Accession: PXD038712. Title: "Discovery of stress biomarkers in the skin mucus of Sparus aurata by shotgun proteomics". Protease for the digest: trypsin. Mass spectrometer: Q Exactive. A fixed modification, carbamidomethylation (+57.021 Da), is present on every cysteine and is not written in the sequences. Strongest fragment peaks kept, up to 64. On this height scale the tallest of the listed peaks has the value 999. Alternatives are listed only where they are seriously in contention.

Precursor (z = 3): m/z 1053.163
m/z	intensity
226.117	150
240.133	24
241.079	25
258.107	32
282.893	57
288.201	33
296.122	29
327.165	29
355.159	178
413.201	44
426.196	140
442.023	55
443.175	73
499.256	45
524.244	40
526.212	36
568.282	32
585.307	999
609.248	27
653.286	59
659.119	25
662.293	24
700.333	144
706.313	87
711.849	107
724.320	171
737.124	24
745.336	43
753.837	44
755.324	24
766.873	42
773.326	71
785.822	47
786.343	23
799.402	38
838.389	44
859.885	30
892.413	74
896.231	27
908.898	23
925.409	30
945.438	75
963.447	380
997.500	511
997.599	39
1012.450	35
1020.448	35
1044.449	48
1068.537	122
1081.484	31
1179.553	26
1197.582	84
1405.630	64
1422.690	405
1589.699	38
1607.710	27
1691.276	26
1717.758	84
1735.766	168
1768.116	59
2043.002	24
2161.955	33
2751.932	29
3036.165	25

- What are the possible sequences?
  ESLGHEAPAAPSEETTQPQEAPTVDPGQQR
Confidence: secure, 99%
Next best: n/a

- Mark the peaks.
  585.307 (y5), 700.333 (y6), 799.402 (y7), 997.500 (y9), 499.256 (y9^2), 1068.537 (y10), 1197.582 (y11), 1422.690 (y13), 711.849 (y13^2), 524.244 (b5), 653.286 (b6), 724.320 (b7), 892.413 (b9), 963.447 (b10), 753.837 (b15^2), 1607.710 (b16), 1735.766 (b17), 568.282 (y5-NH3), 766.873 (y14-H2O^2), 706.313 (b7-H2O), 945.438 (b10-H2O), 1589.699 (b16-H2O), 1717.758 (b17-H2O), 226.117 (internal QP), 240.133 (internal APA), 258.107 (internal QE), 327.165 (internal TQP), 355.159 (internal PQE), 413.201 (internal PTVD), 426.196 (internal PQEA), 443.175 (internal PSEE)

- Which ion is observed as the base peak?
  m/z 585.307 = y5; the last 5 residues (PGQQR), charge 1+.

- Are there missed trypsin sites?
  The peptide contains none.